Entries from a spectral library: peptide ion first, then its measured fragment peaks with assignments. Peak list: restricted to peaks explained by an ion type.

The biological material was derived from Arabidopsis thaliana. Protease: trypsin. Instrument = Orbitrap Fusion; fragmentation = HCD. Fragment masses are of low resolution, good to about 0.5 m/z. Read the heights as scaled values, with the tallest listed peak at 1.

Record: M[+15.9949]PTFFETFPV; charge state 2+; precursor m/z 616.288
215.17[1.000] (y(2)+);
852.41[0.274] (b(7)-H2O+);
769.36[0.116] (b(6)+);
493.27[0.114] (b(4)+);
870.44[0.084] (b(7)+);
640.22[0.082] (b(5)+);
227.17[0.076] (b(2)-H2O+);
465.18[0.073] (a(4)+);
622.33[0.069] (b(5)-H2O+);
853.50[0.059] (b(7)-H2O+ isotope);
245.10[0.058] (b(2)+);
328.10[0.055] (b(3)-H2O+);
346.24[0.050] (b(3)+)
Assignment confidence: 0.99

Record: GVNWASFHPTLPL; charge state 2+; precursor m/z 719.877
229.17[1.000] (y(2)+);
982.70[0.209] (y(9)+);
271.18[0.193] (b(3)+);
899.59[0.163] (b(8)+);
1210.72[0.156] (b(11)+);
1168.80[0.122] (y(10)+);
540.35[0.122] (y(5)+);
911.63[0.121] (y(8)+);
429.27[0.115] (a(4)+);
1211.74[0.114] (b(11)+ isotope);
1182.75[0.102] (a(11)+);
443.27[0.100] (y(4)+);
983.67[0.100] (y(9)+ isotope);
912.75[0.085] (y(8)+ isotope);
342.27[0.071] (y(3)+);
900.74[0.069] (b(8)+ isotope);
1097.71[0.067] (b(10)+);
511.24[0.061] (b(5)-NH3+);
1193.75[0.060] (b(11)-NH3+);
1192.76[0.059] (b(11)-H2O+);
677.53[0.057] (y(6)+);
871.53[0.057] (a(8)+)
Assignment confidence: 0.99

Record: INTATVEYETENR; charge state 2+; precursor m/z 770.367
940.66[1.000] (y(7)+);
1140.71[0.897] (y(9)+);
1039.69[0.727] (y(8)+);
811.57[0.648] (y(6)+);
1141.73[0.482] (y(9)+ isotope);
941.68[0.452] (y(7)+ isotope);
228.18[0.427] (b(2)+);
1312.87[0.400] (y(11)+);
519.66[0.392] (y(4)+);
1211.81[0.364] (y(10)+);
648.42[0.315] (y(5)+);
1040.85[0.271] (y(8)+ isotope);
812.57[0.242] (y(6)+ isotope);
1313.83[0.238] (y(11)+ isotope);
311.19[0.192] (b(3)-H2O+);
1212.86[0.187] (y(10)+ isotope);
329.18[0.166] (b(3)+);
649.31[0.138] (y(5)+ isotope);
922.56[0.133] (y(7)-H2O+);
382.31[0.123] (b(4)-H2O+);
289.24[0.122] (y(2)+);
705.14[0.109] (y(12)-H2O++);
483.27[0.096] (b(5)-H2O+);
582.39[0.082] (b(6)-H2O+);
211.10[0.082] (b(2)-NH3+);
923.65[0.081] (y(7)-H2O+ isotope);
761.83[0.079] (parent-H2O++);
647.81[0.078] (y(11)-H2O++);
501.54[0.076] (b(5)+)
Assignment confidence: 0.99